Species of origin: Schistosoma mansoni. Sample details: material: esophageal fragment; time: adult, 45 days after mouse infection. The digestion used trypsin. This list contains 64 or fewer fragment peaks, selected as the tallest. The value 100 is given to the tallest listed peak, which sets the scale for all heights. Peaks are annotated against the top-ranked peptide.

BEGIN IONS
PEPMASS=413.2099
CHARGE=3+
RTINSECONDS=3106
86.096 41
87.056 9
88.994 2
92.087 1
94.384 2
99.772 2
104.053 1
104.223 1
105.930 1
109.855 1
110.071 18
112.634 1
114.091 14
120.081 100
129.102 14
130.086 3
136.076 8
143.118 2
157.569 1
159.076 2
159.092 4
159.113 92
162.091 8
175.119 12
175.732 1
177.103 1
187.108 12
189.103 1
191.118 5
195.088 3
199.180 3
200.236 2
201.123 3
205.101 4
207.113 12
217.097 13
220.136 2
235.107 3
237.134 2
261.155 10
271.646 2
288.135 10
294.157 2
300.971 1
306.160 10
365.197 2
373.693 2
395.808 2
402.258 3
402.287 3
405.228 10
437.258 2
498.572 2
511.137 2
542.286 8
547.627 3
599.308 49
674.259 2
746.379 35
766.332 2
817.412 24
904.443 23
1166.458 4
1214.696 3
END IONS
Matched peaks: 104.05 [Imm-M] | 110.07 [Imm-H] | 120.08 [Imm-F] | 159.08 [internal SA] | 159.11 [a(2)] | 175.12 [y(1)] | 187.11 [b(2)] | 195.09 [internal GH] | 207.11 [internal FS-CO] | 217.10 [internal FS-H2O] | 235.11 [internal FS] | 237.13 [internal HV] | 271.65 [y(4)++] | 294.16 [internal GHV] | 306.16 [y(2)] | 373.69 [y(6)++] | 405.23 [y(3)] | 542.29 [y(4)] | 599.31 [y(5)] | 746.38 [y(6)] | 817.41 [y(7)] | 904.44 [y(8)]
Peptide matches:
1) SVFSAFGHVMR - 99%
Modifications: none
Mass error: +0.4 ppm
Bonds covered: 9 of 10
From protein: Eukaryotic translation initiation factor 3 subunit G (A0A5K4F5N0)
Organism: Schistosoma mansoni